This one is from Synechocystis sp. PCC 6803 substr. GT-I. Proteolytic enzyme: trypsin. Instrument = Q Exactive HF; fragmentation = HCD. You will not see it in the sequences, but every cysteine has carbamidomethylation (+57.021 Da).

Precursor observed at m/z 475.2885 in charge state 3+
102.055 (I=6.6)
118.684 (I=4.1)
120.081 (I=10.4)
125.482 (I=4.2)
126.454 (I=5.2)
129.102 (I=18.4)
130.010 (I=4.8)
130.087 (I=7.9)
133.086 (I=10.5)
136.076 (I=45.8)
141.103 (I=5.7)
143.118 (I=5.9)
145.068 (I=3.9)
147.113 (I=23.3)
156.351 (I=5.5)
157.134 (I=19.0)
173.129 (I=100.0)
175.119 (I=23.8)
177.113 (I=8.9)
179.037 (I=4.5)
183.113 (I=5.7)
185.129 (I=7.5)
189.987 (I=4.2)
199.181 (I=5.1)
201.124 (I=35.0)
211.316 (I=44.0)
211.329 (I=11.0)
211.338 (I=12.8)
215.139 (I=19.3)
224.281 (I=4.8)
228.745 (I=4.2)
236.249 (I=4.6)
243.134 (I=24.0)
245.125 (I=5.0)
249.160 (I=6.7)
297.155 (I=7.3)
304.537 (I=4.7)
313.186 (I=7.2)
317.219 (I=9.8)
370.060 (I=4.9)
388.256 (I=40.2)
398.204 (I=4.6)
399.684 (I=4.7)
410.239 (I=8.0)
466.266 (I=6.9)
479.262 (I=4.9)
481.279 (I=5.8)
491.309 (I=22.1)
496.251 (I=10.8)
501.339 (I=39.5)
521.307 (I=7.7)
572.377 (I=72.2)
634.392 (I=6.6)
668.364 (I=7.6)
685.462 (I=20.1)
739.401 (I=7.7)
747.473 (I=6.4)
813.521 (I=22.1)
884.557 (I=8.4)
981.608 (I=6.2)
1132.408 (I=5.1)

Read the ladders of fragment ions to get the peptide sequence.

The precursor's neutral mass is 1422.844 Da, given m/z 475.2885 and charge 3+.

y ladder as read from the C-terminus, with water plus a proton (19.018) as the base:
y1 147.113: +128.095 = K
y3 317.219: +170.106 = tentatively A + V, or G + L/I, order unknown
y4 388.256: +71.037 = A
y5 501.339: +113.083 = L/I
y6 572.377: +71.038 = A
y7 685.462: +113.085 = L/I
y? 813.521: +128.059 = tentatively Q, or A + G, order unknown
y? 884.557: +71.036 = A
y? 981.608: +97.051 = P
Remaining mass between the last y ion and MH+: 442.24 = a gap (residues unknown)

Here is the b series, read from the N-terminus and starting from a proton (1.007):
b2 201.124: +200.117 = tentatively L/I + S, or T + V, order unknown
b? 668.364: +467.240 = a gap (residues unknown)
b? 739.401: +71.037 = A

Across the two ladders, b 201.124 to the complement of y 981.608: 242.13 = tentatively E + L/I, or K + N, order unknown
Across the two ladders, b 668.364 to the complement of y 813.521: 57.03 = G

That gives <gap 200.117><gap 242.13>PAGALALA<gap 170.106>K; these steps do not settle the rest. Each L may be isoleucine.

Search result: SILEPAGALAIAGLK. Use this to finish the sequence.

200.117: SI, 200.116 by calculation
242.13: LE, 242.127 by calculation
170.106: GL, 170.106 by calculation
Its calculated mass is 1422.845 Da, and the precursor gives 1422.844.

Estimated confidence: 99%
Assigned peaks: {"147.113": "y_1", "317.219": "y_3", "388.256": "y_4", "501.339": "y_5", "572.377": "y_6", "685.462": "y_7", "813.521": "y_9", "884.557": "y_10", "981.608": "y_11", "491.309": "y_11 2+", "201.124": "b_2", "668.364": "b_7", "739.401": "b_8", "129.102": "y_1-H2O", "130.087": "y_1-NH3", "183.113": "b_2-H2O", "173.129": "a_2", "157.134": "internal AL-CO", "185.129": "internal AL", "215.139": "internal LE-CO", "243.134": "internal LE", "297.155": "internal PAGA", "313.186": "internal AGAL", "410.239": "internal PAGAL", "481.279": "internal PAGALA", "102.055": "imm E"}